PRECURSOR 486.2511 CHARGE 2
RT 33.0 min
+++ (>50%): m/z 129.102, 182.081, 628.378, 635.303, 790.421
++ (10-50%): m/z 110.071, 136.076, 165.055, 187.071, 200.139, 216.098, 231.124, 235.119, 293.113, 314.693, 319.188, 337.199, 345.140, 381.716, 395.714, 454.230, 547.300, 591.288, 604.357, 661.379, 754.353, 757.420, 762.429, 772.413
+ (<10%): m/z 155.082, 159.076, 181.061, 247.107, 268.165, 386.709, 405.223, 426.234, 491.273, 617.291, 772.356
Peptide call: AKHPGLGEY, 99%
Mods: none
Precursor error: +0.4 ppm
Bonds covered: 6 of 8
Source protein: Transmembrane protein 141 (TMEM141, Q96I45)
Protein's organism: Homo sapiens
What each peak is:
| m/z | ion |
|---|---|
| 182.08 | y1 |
| 790.42 | b8 |
| 635.30 | y6 |
| 136.08 | imm(Y) |
| 395.71 | b8^2 |
| 319.19 | b3-H2O |
| 293.11 | y2-H2O |
| 337.20 | b3 |
| 454.23 | int. PGLGE |
| 200.14 | b2 |
| 110.07 | imm(H) |
| 661.38 | b7 |
| 604.36 | b6 |
| 187.07 | int. GE |
| 235.12 | int. HP |
| 772.41 | b8-H2O |
| 762.43 | a8 |
| 754.35 | y7-H2O |
| 155.08 | int. PG |
| 617.29 | y6-H2O |
| 268.17 | int. PGL |
| 386.71 | b8-H2O^2 |
| 772.36 | y7 |
| 405.22 | int. HPGL |
| 159.08 | int. GE-CO |
| 491.27 | b5 |

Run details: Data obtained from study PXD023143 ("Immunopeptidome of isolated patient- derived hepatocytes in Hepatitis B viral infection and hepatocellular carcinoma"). Organism(s): Homo sapiens. The sample: extract: HLA-I bound peptides (immunoprecipitation). Undigested sample; no protease applied. Spectra were acquired by HCD fragmentation; the instrument was Orbitrap Fusion Lumos.